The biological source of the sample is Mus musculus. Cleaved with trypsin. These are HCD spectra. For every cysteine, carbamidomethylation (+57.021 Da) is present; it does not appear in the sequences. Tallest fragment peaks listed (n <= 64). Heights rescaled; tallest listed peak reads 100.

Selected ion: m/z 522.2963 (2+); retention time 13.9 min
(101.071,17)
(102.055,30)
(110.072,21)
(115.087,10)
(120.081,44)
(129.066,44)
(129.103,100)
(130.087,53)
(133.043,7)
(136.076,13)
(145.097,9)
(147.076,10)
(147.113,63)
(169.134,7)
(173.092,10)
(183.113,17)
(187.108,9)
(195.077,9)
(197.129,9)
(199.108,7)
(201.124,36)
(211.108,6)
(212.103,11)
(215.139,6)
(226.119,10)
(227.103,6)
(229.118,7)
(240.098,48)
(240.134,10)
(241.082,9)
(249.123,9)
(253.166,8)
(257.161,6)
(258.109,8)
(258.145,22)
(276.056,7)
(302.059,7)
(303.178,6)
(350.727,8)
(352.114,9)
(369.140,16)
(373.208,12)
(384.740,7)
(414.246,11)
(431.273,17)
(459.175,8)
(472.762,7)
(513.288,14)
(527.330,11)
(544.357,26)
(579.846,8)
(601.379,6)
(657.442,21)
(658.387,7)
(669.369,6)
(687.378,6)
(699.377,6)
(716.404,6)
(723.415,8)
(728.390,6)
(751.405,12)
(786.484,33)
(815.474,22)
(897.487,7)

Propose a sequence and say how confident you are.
{"EQELLRQK": "almost certain"}

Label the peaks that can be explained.
129.103 [y1-H2O], 147.113 [y1], 130.087 [y1-NH3], 240.098 [b2-H2O], 786.484 [y6], 102.055 [a1], 544.357 [y4], 258.145 [y2-NH3], 657.442 [y5], 431.273 [y3], 101.071 [imm Q], 369.140 [b3-H2O], 513.288 [p-H2O++], 751.405 [b6-H2O], 414.246 [y3-NH3], 527.330 [y4-NH3], 241.082 [b2-NH3], 258.109 [b2], 384.740 [y6-H2O++], 897.487 [b7], 257.161 [y2-H2O]

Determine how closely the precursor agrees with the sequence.
The expected m/z is 522.2958, making the error +0.9 ppm.

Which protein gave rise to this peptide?
Guanylate-binding protein 7 (Gbp7, Q91Z40), residues 501 to 508 (not unique: other genes encoding it, 3).